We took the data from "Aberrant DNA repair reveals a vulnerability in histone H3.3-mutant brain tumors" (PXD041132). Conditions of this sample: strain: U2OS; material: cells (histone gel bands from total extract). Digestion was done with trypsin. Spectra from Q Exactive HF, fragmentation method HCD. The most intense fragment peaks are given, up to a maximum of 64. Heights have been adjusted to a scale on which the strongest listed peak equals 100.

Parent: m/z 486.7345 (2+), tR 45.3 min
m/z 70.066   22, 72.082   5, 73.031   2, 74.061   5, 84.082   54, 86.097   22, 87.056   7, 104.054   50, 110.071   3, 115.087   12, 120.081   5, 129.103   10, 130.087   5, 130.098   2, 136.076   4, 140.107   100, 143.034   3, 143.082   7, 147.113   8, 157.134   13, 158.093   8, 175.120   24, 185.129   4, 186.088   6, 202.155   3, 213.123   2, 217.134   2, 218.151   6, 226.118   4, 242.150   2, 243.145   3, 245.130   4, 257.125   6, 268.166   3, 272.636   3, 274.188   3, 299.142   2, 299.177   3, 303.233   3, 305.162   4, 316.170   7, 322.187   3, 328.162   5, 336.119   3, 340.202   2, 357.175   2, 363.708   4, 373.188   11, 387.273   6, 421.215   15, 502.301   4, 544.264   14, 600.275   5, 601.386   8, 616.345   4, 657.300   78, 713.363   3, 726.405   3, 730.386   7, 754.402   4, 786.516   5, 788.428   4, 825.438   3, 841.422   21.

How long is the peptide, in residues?
7 residues in total.

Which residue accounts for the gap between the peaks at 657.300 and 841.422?
With a residue mass of 184.121, lysine (K) with propionylation matches the gap of 184.122.

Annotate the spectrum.
imm. M 104.054 | imm. F 120.081 | imm. Y 136.076 | y1-NH3 158.093 | y1 175.120 | b2-NH3 299.142 | y2-NH3 305.162 | b2 316.170 | y2 322.187 | int(GDY) 336.119 | int(K[Propionyl]GD) 357.175 | b3 373.188 | y6^2 421.215 | y4 600.275 | y5 657.300 | y6 841.422

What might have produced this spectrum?
MK[Propionyl]GDYFR
Estimated probability: 90%
Other possibilities: none

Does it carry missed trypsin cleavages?
Zero.

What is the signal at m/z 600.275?
The peak at m/z 600.275 is the ion y4, which here means the last 4 residues (DYFR), charge 1+.

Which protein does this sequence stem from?
14-3-3 protein beta/alpha (YWHAB, P31946), residues 123 to 129 (not unique: other genes encoding it, 1).

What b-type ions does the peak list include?
b2 and b3.